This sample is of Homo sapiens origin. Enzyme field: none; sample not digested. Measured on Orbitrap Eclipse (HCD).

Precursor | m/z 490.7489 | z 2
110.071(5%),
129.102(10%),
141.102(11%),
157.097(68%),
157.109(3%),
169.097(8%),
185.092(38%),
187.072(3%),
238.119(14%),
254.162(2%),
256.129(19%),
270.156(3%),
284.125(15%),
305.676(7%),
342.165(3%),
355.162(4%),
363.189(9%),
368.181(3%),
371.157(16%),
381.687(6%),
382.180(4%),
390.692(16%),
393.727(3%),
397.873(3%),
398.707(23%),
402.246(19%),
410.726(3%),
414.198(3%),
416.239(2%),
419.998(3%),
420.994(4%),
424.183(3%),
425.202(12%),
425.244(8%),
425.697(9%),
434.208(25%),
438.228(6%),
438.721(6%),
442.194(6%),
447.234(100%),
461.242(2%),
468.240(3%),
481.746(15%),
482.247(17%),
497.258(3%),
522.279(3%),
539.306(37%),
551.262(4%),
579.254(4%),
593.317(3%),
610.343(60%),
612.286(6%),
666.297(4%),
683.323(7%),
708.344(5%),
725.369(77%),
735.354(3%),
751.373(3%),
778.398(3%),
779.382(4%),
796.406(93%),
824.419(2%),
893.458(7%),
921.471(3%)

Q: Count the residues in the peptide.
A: Its length is 9 residues.

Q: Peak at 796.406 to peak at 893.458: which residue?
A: The peaks are 97.052 apart, matching proline (P) with residue mass 97.053.

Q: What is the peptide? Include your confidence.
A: SPADAHRNL
Estimated confidence: high, 99%
Alternative assignments: none in contention

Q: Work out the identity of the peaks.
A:
  447.23 y8++
  796.41 y7
  725.37 y6
  157.10 a2
  610.34 y5
  185.09 b2
  539.31 y4
  398.71 y7++
  256.13 b3
  402.25 y3
  482.25 p-H2O++ isotope
  371.16 b4
  284.13 int. PAD
  481.75 p-H2O++
  238.12 b3-H2O
  425.20 b8++
  141.10 int. PA-CO
  363.19 y6++
  169.10 int. PA
  893.46 y8
  305.68 y5++
  438.72 y8-NH3++
  438.23 y8-H2O++
  442.19 b5
  708.34 y6-NH3
  110.07 Imm-H
  355.16 int. PADA
  779.38 y7-NH3
  551.26 a6
  579.25 b6
  368.18 b7++
  424.18 b5-H2O
  270.16 y4++
  778.40 y7-H2O
  735.35 b7
  593.32 y5-NH3
  522.28 y4-NH3
  414.20 a5
  187.07 int. AD

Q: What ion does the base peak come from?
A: The peak at m/z 447.234 is the ion y8++, which here means the last 8 residues (PADAHRNL), charge 2+.

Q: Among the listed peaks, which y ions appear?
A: y3, y4, y5, y6, y7 and y8.

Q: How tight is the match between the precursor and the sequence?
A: The mass error is -0.3 ppm, as the calculated m/z is 490.7490.

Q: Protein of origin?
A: NACHT, LRR and PYD domains-containing protein 2 (NLRP2, Q9NX02), residues 739 to 747.